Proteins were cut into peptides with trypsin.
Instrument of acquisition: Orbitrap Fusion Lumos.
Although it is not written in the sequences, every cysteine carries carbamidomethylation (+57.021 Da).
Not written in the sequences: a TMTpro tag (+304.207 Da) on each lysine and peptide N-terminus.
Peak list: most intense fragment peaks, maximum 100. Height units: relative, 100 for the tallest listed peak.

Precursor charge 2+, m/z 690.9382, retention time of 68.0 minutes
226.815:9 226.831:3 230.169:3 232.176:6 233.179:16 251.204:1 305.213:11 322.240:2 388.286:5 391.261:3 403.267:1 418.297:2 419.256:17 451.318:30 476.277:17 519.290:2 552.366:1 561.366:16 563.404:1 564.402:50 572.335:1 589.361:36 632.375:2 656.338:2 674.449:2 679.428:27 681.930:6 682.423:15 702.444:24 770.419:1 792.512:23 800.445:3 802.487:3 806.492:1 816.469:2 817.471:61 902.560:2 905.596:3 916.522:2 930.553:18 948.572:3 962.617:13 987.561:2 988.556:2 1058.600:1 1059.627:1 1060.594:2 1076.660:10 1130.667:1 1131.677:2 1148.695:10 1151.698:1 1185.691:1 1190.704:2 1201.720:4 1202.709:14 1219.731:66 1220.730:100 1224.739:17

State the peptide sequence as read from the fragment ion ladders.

With m/z 690.9382 and charge 2+, the precursor has a neutral mass of 1379.862 Da.

With water plus a proton (19.018) as the starting point, the y ladder from the C-terminus reads:
y1 451.318: +432.300 = K(+304.21)
y2 564.402: +113.084 = L/I
y3 679.428: +115.026 = D
y4 792.512: +113.084 = L/I
y5 905.596: +113.084 = L/I
y6 962.617: +57.021 = G
Gap between the last y ion and the whole peptide (MH+): 418.25 = N with the terminal +304.21

b ions read from the N-terminal end; the starting point is a proton (1.007):
b1 419.256: +418.249 = N with the terminal +304.21
b2 476.277: +57.021 = G
b3 589.361: +113.084 = L/I
b4 702.444: +113.083 = L/I
b5 817.471: +115.027 = D
b6 930.553: +113.082 = L/I
From the last b ion up to MH+ less water: 432.31 = K(+304.21)

The matching peptide is NGIIDLK; 1379.863 Da is its calculated mass. The ladders do not distinguish L from I.

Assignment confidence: 0.99
Peak annotations: b5 (817.471) | y2 (564.402) | b3 (589.361) | y1 (451.318) | y3 (679.428) | b4 (702.444) | y4 (792.512) | b6 (930.553) | b2 (476.277) | b1 (419.256) | a3 (561.366) | precursor-NH3^2 (682.423) | y6 (962.617) | cleaved tag (305.213) | precursor-H2O^2 (681.930) | b5-NH3 (800.445) | a1 (391.261) | y5 (905.596) | a4 (674.449) | a6 (902.560) | b3-NH3 (572.335)